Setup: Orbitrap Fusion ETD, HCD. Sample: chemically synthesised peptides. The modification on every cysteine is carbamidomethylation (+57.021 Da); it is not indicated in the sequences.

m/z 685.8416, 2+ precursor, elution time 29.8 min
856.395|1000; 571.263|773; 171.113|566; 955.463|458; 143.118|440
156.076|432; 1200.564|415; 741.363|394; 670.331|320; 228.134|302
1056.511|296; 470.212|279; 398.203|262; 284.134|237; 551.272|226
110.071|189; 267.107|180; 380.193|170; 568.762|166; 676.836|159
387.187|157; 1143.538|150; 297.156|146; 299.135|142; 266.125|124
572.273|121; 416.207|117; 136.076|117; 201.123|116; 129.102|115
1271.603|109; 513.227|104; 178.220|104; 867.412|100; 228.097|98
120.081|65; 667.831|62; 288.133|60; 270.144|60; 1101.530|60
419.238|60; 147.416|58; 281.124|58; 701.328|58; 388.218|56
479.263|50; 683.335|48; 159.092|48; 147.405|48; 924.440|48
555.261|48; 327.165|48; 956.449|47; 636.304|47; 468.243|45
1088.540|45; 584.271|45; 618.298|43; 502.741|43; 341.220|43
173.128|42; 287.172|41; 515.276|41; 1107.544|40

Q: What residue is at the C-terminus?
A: Residue: histidine (H).

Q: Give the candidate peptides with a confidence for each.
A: {"VAGSTVDAVTWQH": "99%"}

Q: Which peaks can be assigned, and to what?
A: y_1+ at 156.076; y_2+ at 284.134; y_3+ at 470.212; y_4+ at 571.263; y_5+ at 670.331; y_6+ at 741.363; y_7+ at 856.395; y_8+ at 955.463; y_9+ at 1056.511; y_10+ at 1143.538; y_10++ at 572.273; y_11+ at 1200.564; y_12+ at 1271.603; y_12++ at 636.304; b_2+ at 171.113; b_3+ at 228.134; b_6+ at 515.276; y_2-H2O+ at 266.125; y_2-NH3+ at 267.107; b_4-H2O+ at 297.156; b_5-H2O+ at 398.203; b_8-H2O+ at 683.335; a_2+ at 143.118; parent-H2O++ at 676.836; internal-TV-CO at 173.128; internal-TV at 201.123; internal-TW at 288.133; internal-TVDA at 387.187; H immonium at 110.071; W immonium at 159.092

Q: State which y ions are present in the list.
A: y1, y2, y3, y4, y5, y6, y7, y8, y9, y10, y11 and y12.

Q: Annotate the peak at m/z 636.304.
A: m/z 636.304, ion y_12++, the last 12 residues (AGSTVDAVTWQH), charge 2+.